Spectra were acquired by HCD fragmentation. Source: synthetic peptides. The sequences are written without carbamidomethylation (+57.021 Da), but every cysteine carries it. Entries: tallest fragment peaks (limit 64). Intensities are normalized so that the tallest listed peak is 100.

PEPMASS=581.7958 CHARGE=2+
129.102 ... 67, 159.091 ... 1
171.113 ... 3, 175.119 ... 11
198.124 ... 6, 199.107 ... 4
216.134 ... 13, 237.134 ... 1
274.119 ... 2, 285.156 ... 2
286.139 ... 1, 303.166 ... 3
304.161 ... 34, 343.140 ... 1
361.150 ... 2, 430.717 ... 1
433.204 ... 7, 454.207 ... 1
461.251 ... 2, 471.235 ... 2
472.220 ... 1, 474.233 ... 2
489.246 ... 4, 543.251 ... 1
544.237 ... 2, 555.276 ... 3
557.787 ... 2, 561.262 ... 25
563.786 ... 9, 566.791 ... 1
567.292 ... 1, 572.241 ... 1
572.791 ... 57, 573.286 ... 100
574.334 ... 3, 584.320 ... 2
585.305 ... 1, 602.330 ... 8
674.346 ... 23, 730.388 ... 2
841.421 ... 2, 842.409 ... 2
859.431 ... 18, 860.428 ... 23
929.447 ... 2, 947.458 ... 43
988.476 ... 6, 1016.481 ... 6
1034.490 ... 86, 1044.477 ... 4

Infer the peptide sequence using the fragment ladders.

At charge 2+, a precursor m/z of 581.7958 gives a neutral mass of 1161.577 Da.

With water plus a proton (19.018) as the starting point, the y ladder from the C-terminus reads:
y1 175.119: +156.101 = R
y2 304.161: +129.042 = E
y3 433.204: +129.043 = E
y4 561.262: +128.058 = Q
y5 674.346: +113.084 = L/I
y6 860.428: +186.082 = W
y7 947.458: +87.030 = S
y8 1034.490: +87.032 = S
Between the last y ion and the whole peptide (MH+): 128.09 = K

Start at 1.007 (a proton) and follow the b series from the N-terminus:
b2 216.134: +215.127 = a gap that could be K + S
b3 303.166: +87.032 = S
b4 489.246: +186.080 = W
b5 602.330: +113.084 = L/I
b6 730.388: +128.058 = Q
b7 859.431: +129.043 = E
b8 988.476: +129.045 = E
Step from the last b ion to MH+ less water: 156.10 = R

The peptide assignment is KSSWIQEER, for which the calculated mass is 1161.578 Da. Telling L from I takes more than these masses.

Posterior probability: 99%
Identified fragments:
- y1, 175.119
- y2, 304.161
- y3, 433.204
- y4, 561.262
- y5, 674.346
- y6, 860.428
- y6^2, 430.717
- y7, 947.458
- y7^2, 474.233
- y8, 1034.490
- b2, 216.134
- b3, 303.166
- b4, 489.246
- b5, 602.330
- b6, 730.388
- b7, 859.431
- b8, 988.476
- y4-18, 543.251
- y4-17, 544.237
- y7-18, 929.447
- y8-18, 1016.481
- b2-18, 198.124
- b2-17, 199.107
- b3-18, 285.156
- b3-17, 286.139
- b4-18, 471.235
- b4-17, 472.220
- b5-18, 584.320
- b5-17, 585.305
- b7-18, 841.421
- b7-17, 842.409
- a4, 461.251
- a5, 574.334
- precursor-18^2, 572.791
- precursor-17^2, 573.286
- int. SW, 274.119
- int. SSW-18, 343.140
- int. SSW, 361.150
- W immonium, 159.091